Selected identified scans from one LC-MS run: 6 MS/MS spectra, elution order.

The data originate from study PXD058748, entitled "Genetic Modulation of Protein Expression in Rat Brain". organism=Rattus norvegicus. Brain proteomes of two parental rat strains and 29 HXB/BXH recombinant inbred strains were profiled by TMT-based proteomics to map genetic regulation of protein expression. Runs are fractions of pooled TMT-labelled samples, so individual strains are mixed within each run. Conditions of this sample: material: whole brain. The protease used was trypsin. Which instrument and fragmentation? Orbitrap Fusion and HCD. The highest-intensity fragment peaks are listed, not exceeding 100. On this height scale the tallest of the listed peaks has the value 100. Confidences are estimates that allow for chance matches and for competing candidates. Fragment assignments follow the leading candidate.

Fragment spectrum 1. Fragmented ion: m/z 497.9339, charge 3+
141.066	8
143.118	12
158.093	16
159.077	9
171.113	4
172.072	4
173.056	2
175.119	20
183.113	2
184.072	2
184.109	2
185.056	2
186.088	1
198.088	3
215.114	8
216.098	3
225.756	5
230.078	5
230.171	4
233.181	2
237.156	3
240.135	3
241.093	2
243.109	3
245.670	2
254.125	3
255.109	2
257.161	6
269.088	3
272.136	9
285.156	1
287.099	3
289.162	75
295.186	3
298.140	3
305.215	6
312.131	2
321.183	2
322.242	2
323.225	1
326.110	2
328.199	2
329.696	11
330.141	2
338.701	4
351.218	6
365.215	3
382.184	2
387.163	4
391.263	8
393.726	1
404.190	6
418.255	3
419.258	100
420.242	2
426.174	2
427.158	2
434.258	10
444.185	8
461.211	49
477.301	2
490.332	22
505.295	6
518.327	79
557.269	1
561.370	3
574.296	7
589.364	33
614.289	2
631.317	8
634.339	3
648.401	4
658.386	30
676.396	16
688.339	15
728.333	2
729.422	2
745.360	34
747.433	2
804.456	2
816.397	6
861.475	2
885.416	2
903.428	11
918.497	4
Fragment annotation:
- 419.26: b1
- 518.33: b2
- 289.16: y3
- 461.21: y5
- 745.36: y9
- 589.36: b3
- 658.39: b4-H2O
- 490.33: a2
- 175.12: y1
- 158.09: y1-NH3
- 676.40: b4
- 688.34: y8
- 143.12: internal-VA-CO
- 903.43: y11
- 272.14: y3-NH3
- 159.08: internal-AS
- 631.32: y7
- 141.07: internal-AS-H2O
- 391.26: a1
- 215.11: y2-NH3
- 444.19: y5-NH3
- 574.30: y6
- 305.22: cleaved tag
- 816.40: y10
- 404.19: y4
- 230.08: internal-GDG
- 387.16: y4-NH3
- 172.07: internal-GGG
- 648.40: a4
- 171.11: internal-VA
- 918.50: b8
- 216.10: internal-SAG
- 287.10: internal-GDGG
- 561.37: a3
- 243.11: internal-AGGG
- 198.09: internal-SAG-H2O
- 861.48: b7
- 728.33: y9-NH3
- 885.42: y11-H2O
- 804.46: b6
- 747.43: b5
- 729.42: b5-H2O
- 173.06: internal-GD
- 614.29: y7-NH3
- 285.16: internal-GGGI
- 557.27: y6-NH3
- 186.09: internal-AGG
Candidates, best first:
1) (tmtpro)-NVASAGGGIGDGGR 99%
Matched intensity: 84%
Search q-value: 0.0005
Species: Rattus norvegicus

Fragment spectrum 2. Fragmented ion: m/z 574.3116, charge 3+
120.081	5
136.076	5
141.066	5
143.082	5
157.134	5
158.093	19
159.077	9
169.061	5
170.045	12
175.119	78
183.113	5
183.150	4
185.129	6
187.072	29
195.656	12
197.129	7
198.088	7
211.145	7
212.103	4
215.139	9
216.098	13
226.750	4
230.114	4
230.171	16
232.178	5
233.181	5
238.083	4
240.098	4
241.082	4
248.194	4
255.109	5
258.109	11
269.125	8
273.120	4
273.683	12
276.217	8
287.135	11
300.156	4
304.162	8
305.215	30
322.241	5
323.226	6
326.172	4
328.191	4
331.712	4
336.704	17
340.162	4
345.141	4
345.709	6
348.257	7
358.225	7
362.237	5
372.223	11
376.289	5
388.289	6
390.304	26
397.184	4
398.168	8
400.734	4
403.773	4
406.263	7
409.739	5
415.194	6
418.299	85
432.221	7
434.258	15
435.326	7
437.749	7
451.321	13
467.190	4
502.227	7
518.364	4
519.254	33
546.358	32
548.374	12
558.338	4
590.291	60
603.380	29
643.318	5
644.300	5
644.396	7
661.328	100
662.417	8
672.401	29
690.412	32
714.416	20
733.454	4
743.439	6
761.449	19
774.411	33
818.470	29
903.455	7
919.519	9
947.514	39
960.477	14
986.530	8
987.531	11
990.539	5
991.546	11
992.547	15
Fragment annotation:
- 661.33: y6
- 418.30: b1
- 175.12: y1
- 590.29: y5
- 947.51: b7
- 774.41: y7
- 519.25: y4
- 546.36: b2
- 690.41: b4
- 305.22: cleaved tag
- 818.47: b6
- 187.07: internal-GE
- 603.38: b3
- 672.40: b4-H2O
- 390.30: a1
- 761.45: b5
- 158.09: y1-NH3
- 960.48: y9
- 216.10: internal-SQ
- 287.14: y2-NH3
- 258.11: internal-QE
- 919.52: a7
- 159.08: internal-SA
- 662.42: a4
- 304.16: y2
- 502.23: y4-NH3
- 432.22: y3
- 903.46: y8
- 198.09: internal-SQ-H2O
- 185.13: internal-IA
- 415.19: y3-NH3
- 743.44: b5-H2O
- 157.13: internal-IA-CO
- 644.30: y6-NH3
- 141.07: internal-SA-H2O
- 169.06: internal-GE-H2O
- 143.08: internal-AA
- 643.32: y6-H2O
- 255.11: internal-QGS-H2O
- 212.10: internal-AAS-H2O
- 733.45: a5
- 230.11: internal-AAS
- 273.12: internal-QGS
- 300.16: internal-GEI
- 345.14: internal-SQE
- 518.36: a2
- 240.10: internal-QE-H2O
Candidates, best first:
1) (tmtpro)-IQGSAGEIAASQER 99%
Matched intensity: 69%
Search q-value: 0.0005
Species: Rattus norvegicus

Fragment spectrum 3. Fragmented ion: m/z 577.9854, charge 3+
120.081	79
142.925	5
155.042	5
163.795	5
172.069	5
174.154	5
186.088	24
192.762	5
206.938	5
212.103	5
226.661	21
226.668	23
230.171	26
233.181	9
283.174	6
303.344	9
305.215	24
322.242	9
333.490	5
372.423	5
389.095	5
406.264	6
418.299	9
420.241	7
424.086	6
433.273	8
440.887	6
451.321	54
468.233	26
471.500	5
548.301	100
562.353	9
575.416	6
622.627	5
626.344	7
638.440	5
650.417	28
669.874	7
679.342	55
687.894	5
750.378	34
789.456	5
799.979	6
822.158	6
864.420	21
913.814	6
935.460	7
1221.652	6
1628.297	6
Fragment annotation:
- 548.30: b2
- 120.08: imm F
- 679.34: b3
- 451.32: y1
- 750.38: b4
- 650.42: y3
- 305.22: cleaved tag
- 186.09: internal-AN
- 864.42: b5
- 562.35: y2-NH3
- 433.27: b1
- 935.46: b6
Candidates, best first:
1) (tmtpro)-QDMANAFAQK(tmtpro) 99%
Matched intensity: 60%
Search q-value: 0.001
Species: Rattus norvegicus

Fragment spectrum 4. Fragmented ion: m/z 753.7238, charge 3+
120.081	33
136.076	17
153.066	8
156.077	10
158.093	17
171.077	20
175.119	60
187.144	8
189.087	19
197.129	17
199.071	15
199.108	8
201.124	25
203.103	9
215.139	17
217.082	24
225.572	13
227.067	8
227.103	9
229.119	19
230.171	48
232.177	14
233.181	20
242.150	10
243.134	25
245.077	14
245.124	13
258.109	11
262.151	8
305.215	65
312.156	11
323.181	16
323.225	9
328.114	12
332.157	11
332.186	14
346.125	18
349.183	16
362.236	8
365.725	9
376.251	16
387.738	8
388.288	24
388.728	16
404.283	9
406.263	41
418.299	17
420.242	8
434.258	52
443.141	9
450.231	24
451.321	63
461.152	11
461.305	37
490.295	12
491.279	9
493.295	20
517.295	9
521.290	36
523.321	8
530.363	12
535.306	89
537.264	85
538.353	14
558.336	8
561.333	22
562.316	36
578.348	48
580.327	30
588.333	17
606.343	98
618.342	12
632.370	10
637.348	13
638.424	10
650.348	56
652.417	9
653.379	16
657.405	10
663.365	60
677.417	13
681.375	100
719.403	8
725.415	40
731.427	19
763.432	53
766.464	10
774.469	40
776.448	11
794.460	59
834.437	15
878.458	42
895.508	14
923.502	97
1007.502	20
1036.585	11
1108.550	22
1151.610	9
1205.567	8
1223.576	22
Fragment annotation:
- 681.38: b4
- 923.50: b6
- 537.26: y5
- 305.22: cleaved tag
- 175.12: y1
- 663.37: b4-H2O
- 794.46: b5
- 650.35: y6
- 763.43: y7
- 878.46: y8
- 406.26: b1
- 562.32: b3-H2O
- 580.33: b3
- 450.23: y4
- 1223.58: y11
- 1108.55: y10
- 493.30: b2
- 1007.50: y9
- 346.13: internal-DTE
- 158.09: y1-NH3
- 349.18: y3
- 653.38: a4
- 895.51: a6
- 245.12: y2-NH3
- 328.11: internal-DTE-H2O
- 461.15: internal-DTED
- 776.45: b5-H2O
- 332.16: y3-NH3
- 1036.59: b7
- 766.46: a5
- 1151.61: b8
- 262.15: y2
- 1205.57: y11-H2O
Candidates, best first:
1) (tmtpro)-TSSTLEIDTEDLISTSSR 99%
Matched intensity: 45%
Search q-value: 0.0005
Species: Rattus norvegicus

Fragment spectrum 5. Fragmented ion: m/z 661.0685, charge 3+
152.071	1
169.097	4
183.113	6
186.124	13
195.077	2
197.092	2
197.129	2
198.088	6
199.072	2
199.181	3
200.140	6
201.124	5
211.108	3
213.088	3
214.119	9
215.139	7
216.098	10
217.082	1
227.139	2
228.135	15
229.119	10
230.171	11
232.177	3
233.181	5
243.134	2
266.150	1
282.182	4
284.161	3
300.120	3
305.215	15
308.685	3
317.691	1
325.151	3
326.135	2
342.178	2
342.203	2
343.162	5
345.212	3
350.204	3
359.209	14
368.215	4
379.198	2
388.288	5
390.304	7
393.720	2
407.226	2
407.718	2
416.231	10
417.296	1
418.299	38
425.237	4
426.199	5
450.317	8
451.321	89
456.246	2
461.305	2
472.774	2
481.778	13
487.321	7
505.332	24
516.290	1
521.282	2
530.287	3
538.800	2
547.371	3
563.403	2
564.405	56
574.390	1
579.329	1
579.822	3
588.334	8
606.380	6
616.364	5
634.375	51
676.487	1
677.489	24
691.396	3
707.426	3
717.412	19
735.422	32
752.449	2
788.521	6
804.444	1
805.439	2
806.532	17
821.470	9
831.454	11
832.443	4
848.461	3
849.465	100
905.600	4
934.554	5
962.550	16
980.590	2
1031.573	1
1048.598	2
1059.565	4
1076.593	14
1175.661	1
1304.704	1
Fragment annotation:
- 849.47: b5
- 451.32: y1
- 564.41: y2
- 634.38: b3
- 418.30: b1
- 735.42: b4
- 677.49: y3
- 505.33: b2
- 717.41: b4-H2O
- 806.53: y4
- 962.55: b6
- 228.14: internal-NL
- 305.22: cleaved tag
- 1076.59: b7
- 186.12: internal-NV-CO
- 831.45: b5-H2O
- 229.12: internal-VE
- 216.10: internal-TN
- 821.47: a5
- 214.12: internal-NV
- 390.30: a1
- 487.32: b2-H2O
- 215.14: internal-EL-CO
- 198.09: internal-TN-H2O
- 606.38: a3
- 200.14: internal-NL-CO
- 788.52: y4-H2O
- 616.36: b3-H2O
- 201.12: internal-VE-CO
- 343.16: internal-NVE
- 934.55: a6
- 1059.57: b7-NH3
- 905.60: y5
- 832.44: b5-NH3
- 707.43: a4
- 325.15: internal-NVE-H2O
- 211.11: internal-VE-H2O
- 243.13: internal-EL
- 342.18: internal-NLN
- 199.07: internal-SE-H2O
- 1048.60: a7
- 342.20: internal-VEL
- 456.25: internal-LNVE
- 1304.70: b9
- 217.08: internal-SE
- 1175.66: b8
Candidates, best first:
1) (tmtpro)-LSETNLNVELLK(tmtpro) 99%
Matched intensity: 78%
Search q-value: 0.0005
Species: Rattus norvegicus

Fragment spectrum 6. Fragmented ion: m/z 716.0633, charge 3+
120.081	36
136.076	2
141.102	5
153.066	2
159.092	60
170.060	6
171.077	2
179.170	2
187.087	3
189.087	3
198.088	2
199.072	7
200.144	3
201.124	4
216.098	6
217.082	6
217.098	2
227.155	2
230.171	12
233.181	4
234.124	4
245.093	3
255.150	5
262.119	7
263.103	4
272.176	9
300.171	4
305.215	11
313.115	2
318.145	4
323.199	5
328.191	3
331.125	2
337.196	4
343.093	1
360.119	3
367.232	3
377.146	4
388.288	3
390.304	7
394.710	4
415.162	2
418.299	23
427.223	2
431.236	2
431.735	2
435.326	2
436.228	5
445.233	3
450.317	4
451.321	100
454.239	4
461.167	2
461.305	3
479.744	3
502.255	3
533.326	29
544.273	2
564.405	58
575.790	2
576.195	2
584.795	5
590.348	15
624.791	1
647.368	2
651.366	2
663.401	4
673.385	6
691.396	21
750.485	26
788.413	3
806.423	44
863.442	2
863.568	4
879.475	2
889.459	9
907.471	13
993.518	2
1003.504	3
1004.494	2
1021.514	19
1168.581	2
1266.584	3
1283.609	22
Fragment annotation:
- 451.32: y1
- 159.09: imm W
- 564.41: y2
- 806.42: b5
- 120.08: imm F
- 533.33: b2
- 750.49: y3
- 418.30: b1
- 1283.61: b9
- 691.40: b4
- 1021.51: b7
- 590.35: b3
- 907.47: b6
- 305.22: cleaved tag
- 272.18: internal-IW-CO
- 889.46: b6-H2O
- 390.30: a1
- 199.07: internal-TD-H2O
- 262.12: internal-NF
- 216.10: internal-TN
- 673.39: b4-H2O
- 217.08: internal-TD
- 663.40: a4
- 263.10: internal-FD
- 300.17: internal-IW
- 377.15: internal-NFD
- 234.12: internal-NF-CO
- 863.57: y4
- 788.41: b5-H2O
- 1003.50: b7-H2O
- 367.23: y3-NH3++
- 1266.58: b9-NH3
- 189.09: internal-TD-CO
- 993.52: a7
- 313.12: internal-DTN-H2O
- 198.09: internal-TN-H2O
- 1168.58: b8
- 879.48: a6
- 1004.49: b7-NH3
- 331.13: internal-DTN
Candidates, best first:
1) (tmtpro)-LDGTDTNFDIWIK(tmtpro) 99%
Matched intensity: 81%
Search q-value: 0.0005
Species: Rattus norvegicus